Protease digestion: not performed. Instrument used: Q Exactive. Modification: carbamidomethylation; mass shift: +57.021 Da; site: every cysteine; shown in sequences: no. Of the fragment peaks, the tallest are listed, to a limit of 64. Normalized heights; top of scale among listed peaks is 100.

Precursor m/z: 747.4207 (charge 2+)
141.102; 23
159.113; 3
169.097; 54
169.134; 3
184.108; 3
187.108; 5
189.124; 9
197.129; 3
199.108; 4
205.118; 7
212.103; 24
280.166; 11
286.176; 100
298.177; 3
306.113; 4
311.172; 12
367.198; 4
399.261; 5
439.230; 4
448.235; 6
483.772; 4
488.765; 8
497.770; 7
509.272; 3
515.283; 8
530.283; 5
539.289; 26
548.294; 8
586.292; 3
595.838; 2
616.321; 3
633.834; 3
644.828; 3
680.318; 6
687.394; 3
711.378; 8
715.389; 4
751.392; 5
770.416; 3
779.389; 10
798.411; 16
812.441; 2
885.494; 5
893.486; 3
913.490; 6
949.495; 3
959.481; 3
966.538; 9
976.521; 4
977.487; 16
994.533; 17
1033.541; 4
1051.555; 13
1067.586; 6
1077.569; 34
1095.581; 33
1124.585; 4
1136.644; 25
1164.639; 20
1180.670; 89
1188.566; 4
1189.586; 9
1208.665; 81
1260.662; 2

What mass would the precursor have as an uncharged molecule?
Take the m/z, subtract 1.00728, multiply what remains by 2, and you get 1492.827 Da.

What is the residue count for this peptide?
A total of 14 residues.

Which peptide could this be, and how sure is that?
TPERLNSPVTIPAV
Estimated confidence: very strong

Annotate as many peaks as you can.
286.176 → y3+
1180.670 → a11+
1208.665 → b11+
169.097 → internal PA
1077.569 → b10-H2O+
1095.581 → b10+
539.289 → b10-H2O++
141.102 → internal PA-CO
994.533 → b9+
798.411 → b7+
280.166 → internal PVT-H2O
966.538 → a9+
189.124 → y2+
488.765 → b9-H2O++
711.378 → b6+
548.294 → b10++
497.770 → b9++
1067.586 → a10+
448.235 → b8++
399.261 → y4+
199.108 → b2+
976.521 → b9-H2O+
439.230 → b8-H2O++
298.177 → internal PVT
169.134 → internal PV-CO
770.416 → a7+
197.129 → internal PV